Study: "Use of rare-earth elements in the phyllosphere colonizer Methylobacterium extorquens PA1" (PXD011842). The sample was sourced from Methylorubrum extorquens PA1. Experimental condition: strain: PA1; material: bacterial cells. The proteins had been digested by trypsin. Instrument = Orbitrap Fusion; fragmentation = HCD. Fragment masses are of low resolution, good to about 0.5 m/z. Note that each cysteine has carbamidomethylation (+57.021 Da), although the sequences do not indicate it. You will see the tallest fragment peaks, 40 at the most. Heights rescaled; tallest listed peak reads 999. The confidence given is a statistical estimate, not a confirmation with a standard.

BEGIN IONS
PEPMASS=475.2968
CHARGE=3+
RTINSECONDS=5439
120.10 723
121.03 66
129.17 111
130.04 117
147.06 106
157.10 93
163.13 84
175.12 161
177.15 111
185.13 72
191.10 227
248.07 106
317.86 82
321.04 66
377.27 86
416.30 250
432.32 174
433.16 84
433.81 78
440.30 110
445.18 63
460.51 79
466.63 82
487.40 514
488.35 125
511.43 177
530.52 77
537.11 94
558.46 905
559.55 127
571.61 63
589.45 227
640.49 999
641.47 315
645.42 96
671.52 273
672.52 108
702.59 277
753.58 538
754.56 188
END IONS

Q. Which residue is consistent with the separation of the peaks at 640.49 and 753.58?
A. A gap of 113.09 fits leucine or isoleucine (L/I), residue mass 113.08.

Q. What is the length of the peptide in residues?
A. A total of 13 residues.

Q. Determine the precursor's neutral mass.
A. Computed: 1422.869 Da. Method: (m/z − 1.00728) × 3.

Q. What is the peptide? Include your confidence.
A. RAVIAEILAALQR [very high]

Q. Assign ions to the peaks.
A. 175.12 y1 +R, 416.30 y3 +LQ, 487.40 y4 +A, 558.46 y5 +A, 671.52 y6 +L, 440.30 b4, 511.43 b5 +A, 640.49 b6 +E, 321.04 b6²⁺, 753.58 b7 +I, 377.27 b7²⁺, 433.81 b8²⁺ +L, 460.51 b9-H2O²⁺, 129.17 a1, 488.35 y4+i, 559.55 y5+i, 641.47 b6+i, 672.52 y6+i, 754.56 b7+i

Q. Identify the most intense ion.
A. Peak m/z 640.49 -> b6: the first 6 residues (RAVIAE), charge 1+.

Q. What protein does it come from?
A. Membrane-bound metallopeptidase (TK0001_3585, A0A2N9AS39), residues 136 to 148 (not unique: other genes encoding it, 1).

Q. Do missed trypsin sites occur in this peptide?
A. Yes, 1: after R1.

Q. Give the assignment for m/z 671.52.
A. m/z 671.52 is labelled y6, which refers to the last 6 residues (LAALQR), charge 1+.